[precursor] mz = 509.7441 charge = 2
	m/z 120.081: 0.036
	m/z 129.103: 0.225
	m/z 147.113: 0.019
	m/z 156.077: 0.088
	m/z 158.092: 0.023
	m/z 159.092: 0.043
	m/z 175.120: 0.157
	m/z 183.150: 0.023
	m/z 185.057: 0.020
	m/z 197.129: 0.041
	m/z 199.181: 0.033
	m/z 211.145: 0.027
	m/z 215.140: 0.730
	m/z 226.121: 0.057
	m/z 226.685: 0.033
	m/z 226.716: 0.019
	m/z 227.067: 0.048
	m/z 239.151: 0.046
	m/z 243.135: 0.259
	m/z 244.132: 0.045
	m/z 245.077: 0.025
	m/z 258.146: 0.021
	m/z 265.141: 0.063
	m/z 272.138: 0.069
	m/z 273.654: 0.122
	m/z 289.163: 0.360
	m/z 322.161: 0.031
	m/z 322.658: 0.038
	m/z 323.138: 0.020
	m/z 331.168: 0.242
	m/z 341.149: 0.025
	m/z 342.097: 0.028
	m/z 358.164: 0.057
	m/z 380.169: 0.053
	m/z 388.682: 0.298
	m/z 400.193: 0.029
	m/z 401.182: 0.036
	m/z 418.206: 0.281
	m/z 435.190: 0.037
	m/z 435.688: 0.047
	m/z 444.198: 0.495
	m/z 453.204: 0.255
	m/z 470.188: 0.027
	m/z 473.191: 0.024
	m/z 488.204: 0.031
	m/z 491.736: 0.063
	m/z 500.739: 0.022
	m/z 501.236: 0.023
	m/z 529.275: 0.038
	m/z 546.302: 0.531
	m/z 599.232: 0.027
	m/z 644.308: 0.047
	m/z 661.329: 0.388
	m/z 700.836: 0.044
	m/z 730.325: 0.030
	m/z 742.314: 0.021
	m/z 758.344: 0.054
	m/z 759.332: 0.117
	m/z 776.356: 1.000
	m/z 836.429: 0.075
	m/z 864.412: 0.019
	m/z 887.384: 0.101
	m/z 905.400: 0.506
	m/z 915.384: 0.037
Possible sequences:
#1 LEDDKENR - near certain
Chemical formula: C40H67N13O18
Calculated mass: 1017.4727 Da
Error: +0.9 ppm
Matched intensity: 85%
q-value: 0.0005
Measured neutral mass: 1017.474 Da
Termini: one end was not made by the enzyme
Peak assignments:
158.092	y1-NH3
175.120	y1
215.140	a2
227.067	internal-ED-H2O
243.135	b2
244.132	internal-DK
245.077	internal-ED
258.146	internal-KE
265.141	y4-NH3(2+)
272.138	y2-NH3
273.654	y4(2+)
289.163	y2
322.161	y5-H2O(2+)
322.658	y5-NH3(2+)
331.168	y5(2+)
358.164	b3
380.169	y6-NH3(2+)
388.682	y6(2+)
400.193	y3-H2O
401.182	y3-NH3
418.206	y3
444.198	y7-H2O(2+)
453.204	y7(2+)
473.191	b4
488.204	internal-EDDK
500.739	parent-H2O(2+)
501.236	parent-NH3(2+)
529.275	y4-NH3
546.302	y4
644.308	y5-NH3
661.329	y5
730.325	b6
758.344	y6-H2O
759.332	y6-NH3
776.356	y6
887.384	y7-H2O
905.400	y7

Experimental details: Biological source: Homo sapiens. The sample: strain: HEK293T; material: nuclear extract; extract: pull-down with biotinylated G4-containing core promoter DNA; treatment: vehicle (DMSO). The digestion used trypsin. The instrument in this experiment was Orbitrap Exploris 480; ions were fragmented by HCD.